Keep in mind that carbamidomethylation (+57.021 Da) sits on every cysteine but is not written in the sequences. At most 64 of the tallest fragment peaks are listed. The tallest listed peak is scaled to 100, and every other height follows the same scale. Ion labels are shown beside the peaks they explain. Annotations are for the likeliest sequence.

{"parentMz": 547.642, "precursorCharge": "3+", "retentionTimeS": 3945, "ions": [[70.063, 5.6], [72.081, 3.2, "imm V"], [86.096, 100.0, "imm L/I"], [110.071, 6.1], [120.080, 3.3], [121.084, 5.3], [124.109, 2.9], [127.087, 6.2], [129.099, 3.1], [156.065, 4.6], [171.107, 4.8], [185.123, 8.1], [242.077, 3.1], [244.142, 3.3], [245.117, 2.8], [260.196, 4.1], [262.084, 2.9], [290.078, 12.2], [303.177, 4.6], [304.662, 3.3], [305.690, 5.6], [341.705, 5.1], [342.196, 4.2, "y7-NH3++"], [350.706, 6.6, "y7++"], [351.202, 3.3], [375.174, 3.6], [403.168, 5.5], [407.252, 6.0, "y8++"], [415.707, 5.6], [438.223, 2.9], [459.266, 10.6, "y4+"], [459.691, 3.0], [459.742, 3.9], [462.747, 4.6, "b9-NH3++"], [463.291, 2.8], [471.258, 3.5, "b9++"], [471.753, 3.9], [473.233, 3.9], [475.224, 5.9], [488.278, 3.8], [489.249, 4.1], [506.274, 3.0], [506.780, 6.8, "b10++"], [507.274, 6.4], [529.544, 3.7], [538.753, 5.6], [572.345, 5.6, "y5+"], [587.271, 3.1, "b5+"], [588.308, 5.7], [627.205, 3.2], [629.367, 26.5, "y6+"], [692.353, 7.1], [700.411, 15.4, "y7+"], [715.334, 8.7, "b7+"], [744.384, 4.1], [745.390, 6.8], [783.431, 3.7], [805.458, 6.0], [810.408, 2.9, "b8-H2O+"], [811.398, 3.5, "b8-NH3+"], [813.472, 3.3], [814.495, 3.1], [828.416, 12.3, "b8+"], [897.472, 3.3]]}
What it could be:
#1 (+43.01)-QATKDAGIIAGLNVAR (long shot, 30%)
#2 QATK(+43.01)DAGIIAGLNVAR (long shot, 5%)
The peaks do not settle the modification site.
Precursor neutral mass: 1639.904 Da

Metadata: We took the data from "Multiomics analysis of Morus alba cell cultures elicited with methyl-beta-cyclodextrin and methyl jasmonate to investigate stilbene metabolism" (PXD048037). Source organism: Morus alba. Conditions of this sample: material: suspension culture cells; extract: total protein, phenol extraction, tryptic digest. Digestion of the proteins employed trypsin. The instrument in this experiment was 6550 iFunnel Q-TOF LC/MS; ions were fragmented by CID.